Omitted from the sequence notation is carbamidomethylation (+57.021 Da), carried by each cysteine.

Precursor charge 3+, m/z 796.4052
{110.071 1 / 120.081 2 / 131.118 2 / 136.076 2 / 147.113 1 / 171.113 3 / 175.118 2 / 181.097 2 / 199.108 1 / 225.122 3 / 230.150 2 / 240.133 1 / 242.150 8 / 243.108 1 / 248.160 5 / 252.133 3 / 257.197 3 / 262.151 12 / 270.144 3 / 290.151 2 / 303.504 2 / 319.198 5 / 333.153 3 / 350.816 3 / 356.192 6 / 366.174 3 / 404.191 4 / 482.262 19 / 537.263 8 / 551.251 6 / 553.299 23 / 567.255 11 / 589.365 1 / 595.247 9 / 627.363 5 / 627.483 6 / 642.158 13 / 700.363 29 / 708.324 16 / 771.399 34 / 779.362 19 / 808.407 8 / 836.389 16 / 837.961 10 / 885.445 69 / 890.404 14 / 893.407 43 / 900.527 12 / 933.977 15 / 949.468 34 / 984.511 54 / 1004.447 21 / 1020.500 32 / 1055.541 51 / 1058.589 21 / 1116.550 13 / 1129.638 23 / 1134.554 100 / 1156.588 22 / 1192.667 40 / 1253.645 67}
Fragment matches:
- 1134.554: b10
- 885.445: y8
- 1253.645: y12
- 984.511: y9
- 1055.541: y10
- 771.399: y7
- 949.468: b8
- 1020.500: b9
- 700.363: y6
- 553.299: y5
- 1156.588: y11
- 482.262: y4
- 836.389: b7
- 1116.550: b10-H2O
- 242.150: b2
- 356.192: b3
- 319.198: y3
- 248.160: y2
- 404.191: int(NAFA)
- 366.174: int(DHL)
- 333.153: int(NAF)
- 225.122: b2-NH3
- 171.113: int(AV)
- 252.133: int(PTA-H2O)
- 270.144: int(PTA)
- 181.097: int(PT-H2O)
- 136.076: immonium Y
- 290.151: int(AFA)
- 230.150: y2-H2O
- 120.081: immonium F
- 243.108: int(QN)
- 110.071: immonium H
- 199.108: int(PT)
- 147.113: y1
Peptide candidates:
#1 IQNLDDHLANPTAVNAFAYATK	0.99
PTMs: none; Calculated mass: 2386.1917 Da; Share of listed intensity explained: 66%; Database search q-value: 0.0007; Neutral mass: 2386.194 Da; Peptide ends: one end was not made by the enzyme; Residues the ladder does not order: I1-Q2, L4-H7

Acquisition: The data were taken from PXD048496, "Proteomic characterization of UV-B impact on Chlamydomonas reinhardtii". Sample origin: Chlamydomonas reinhardtii. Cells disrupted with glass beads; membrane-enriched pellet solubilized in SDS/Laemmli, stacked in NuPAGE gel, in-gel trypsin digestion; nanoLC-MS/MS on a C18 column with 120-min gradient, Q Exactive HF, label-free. Protease: trypsin. The data come from Q Exactive HF.